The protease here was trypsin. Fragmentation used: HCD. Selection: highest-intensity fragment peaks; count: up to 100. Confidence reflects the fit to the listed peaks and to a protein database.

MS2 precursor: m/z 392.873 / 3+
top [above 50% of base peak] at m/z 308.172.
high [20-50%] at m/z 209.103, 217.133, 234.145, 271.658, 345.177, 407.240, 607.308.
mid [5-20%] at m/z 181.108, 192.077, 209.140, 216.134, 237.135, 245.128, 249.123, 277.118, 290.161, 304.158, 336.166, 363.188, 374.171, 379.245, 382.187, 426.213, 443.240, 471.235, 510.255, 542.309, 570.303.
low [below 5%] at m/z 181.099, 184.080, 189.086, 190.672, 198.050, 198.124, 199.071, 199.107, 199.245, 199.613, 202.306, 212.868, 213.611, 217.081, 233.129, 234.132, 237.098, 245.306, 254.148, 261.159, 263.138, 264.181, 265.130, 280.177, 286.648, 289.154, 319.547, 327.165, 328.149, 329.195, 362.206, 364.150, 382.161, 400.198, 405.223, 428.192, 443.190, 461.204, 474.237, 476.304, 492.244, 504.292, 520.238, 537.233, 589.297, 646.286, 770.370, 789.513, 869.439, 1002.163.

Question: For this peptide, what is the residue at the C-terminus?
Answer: Lysine [K].

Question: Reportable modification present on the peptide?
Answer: No, none to report.

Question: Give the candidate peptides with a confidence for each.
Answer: VAHVYPFESK
Chance of being right: 99%

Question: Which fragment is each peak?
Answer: int AH-CO = 181.108; int ES-CO = 189.086; int ES-H2O = 199.071; int AH = 209.103; int HV-CO = 209.140; y2-H2O = 216.134; int ES = 217.081; int PF-CO = 217.133; y2 = 234.145; int HV = 237.135; int PF = 245.128; int FE-CO = 249.123; int VY = 263.138; int FE = 277.118; a3 = 280.177; b3-H2O = 290.161; y5^2 = 304.158; b3 = 308.172; y3-H2O = 345.177; y3 = 363.188; int FES = 364.150; int PFE = 374.171; a4 = 379.245; int HVY = 400.198; b4 = 407.240; y7-H2O^2 = 426.213; int PFES = 461.204; int AHVY = 471.235; y4-H2O = 492.244; y4 = 510.255; int YPFE = 537.233; a5 = 542.309; b5 = 570.303; y5-H2O = 589.297; y5 = 607.308; y6 = 770.370; y7 = 869.439

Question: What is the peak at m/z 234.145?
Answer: The ion y2 gives the peak at m/z 234.145; it corresponds to the last 2 residues (SK), charge 1+.